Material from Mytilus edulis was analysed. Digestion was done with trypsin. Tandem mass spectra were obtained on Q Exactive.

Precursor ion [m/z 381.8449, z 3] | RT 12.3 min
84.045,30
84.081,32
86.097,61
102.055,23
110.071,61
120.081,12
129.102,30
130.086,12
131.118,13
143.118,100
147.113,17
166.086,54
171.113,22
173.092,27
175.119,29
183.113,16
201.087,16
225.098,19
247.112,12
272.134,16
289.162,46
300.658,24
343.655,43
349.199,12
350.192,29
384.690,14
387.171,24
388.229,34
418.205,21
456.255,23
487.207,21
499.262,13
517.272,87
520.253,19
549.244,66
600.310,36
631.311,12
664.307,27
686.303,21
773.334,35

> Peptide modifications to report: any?
None.

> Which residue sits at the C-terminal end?
Arginine, i.e. R.

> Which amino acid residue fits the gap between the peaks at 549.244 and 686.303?
The two peaks differ by 137.059; this matches histidine (H), residue mass 137.059.

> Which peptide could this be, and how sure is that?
{"AVAESHMENR": "very strong"}

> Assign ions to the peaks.
imm. E-H2O: 84.05
imm. E: 102.06
imm. H: 110.07
a2: 143.12
b2: 171.11
internal AE-CO: 173.09
y1: 175.12
internal AE: 201.09
internal SH: 225.10
y2-NH3: 272.13
y2: 289.16
y5++: 343.66
y6++: 387.17
y3: 418.21
y8++: 487.21
y4: 549.24
y5: 686.30
y6: 773.33

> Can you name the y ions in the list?
y1, y2, y3, y4, y5, y6 and y8.

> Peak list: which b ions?
b2.